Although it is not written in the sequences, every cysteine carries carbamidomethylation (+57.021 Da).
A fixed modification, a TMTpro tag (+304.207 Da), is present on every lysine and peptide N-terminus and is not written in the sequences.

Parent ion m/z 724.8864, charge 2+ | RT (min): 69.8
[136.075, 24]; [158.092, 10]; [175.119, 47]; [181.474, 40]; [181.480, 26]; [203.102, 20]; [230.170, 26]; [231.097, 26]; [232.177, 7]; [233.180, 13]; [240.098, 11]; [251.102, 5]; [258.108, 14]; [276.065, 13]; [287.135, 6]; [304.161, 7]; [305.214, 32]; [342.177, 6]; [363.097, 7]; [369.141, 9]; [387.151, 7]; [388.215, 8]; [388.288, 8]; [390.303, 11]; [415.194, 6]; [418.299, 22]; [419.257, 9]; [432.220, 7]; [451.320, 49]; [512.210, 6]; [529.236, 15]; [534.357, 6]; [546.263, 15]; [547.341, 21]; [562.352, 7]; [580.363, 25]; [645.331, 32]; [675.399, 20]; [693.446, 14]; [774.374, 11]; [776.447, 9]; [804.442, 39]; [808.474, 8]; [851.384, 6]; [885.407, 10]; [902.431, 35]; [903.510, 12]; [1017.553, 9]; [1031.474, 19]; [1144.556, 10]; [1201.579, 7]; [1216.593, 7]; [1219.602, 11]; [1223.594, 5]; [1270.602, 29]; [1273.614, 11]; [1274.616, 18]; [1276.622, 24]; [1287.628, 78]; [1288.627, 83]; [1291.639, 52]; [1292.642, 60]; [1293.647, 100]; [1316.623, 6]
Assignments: 158.092: y1-NH3, 175.119: y1, 287.135: y2-NH3, 304.161: y2, 305.214: cleaved tag, 342.177: int(VNQ), 369.141: int(EQE-H2O), 387.151: int(EQE), 390.303: a1, 415.194: y3-NH3, 418.299: b1, 432.220: y3, 529.236: y4-NH3, 546.263: y4, 547.341: b2, 645.331: y5, 675.399: b3, 774.374: y6, 776.447: a4, 804.442: b4, 885.407: y7-NH3, 902.431: y7, 903.510: b5, 1017.553: b6, 1031.474: y8
Peptide candidates:
1) LEQEVNQER [99%]
Modified residues: only the fixed ones | Chemical formula: C54[13C]7H102N16[15N]2O22 | Theoretical neutral mass: 1447.7592 Da | Cleavages seen: 8 of 8 | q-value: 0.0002 | Neutral mass: 1447.758 Da | Residues whose order the peaks leave open: none

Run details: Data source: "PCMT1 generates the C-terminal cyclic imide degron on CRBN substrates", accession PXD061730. Species in the dataset: Homo sapiens and Mus musculus. Sample details: run type: fraction series; material: hippocampus; tmt channels: wild type and Crbn knockout mice (4 each); fraction: 4. Peptides were generated by digestion with trypsin. Mass spectrometer: Orbitrap Eclipse. Fragmentation method: HCD.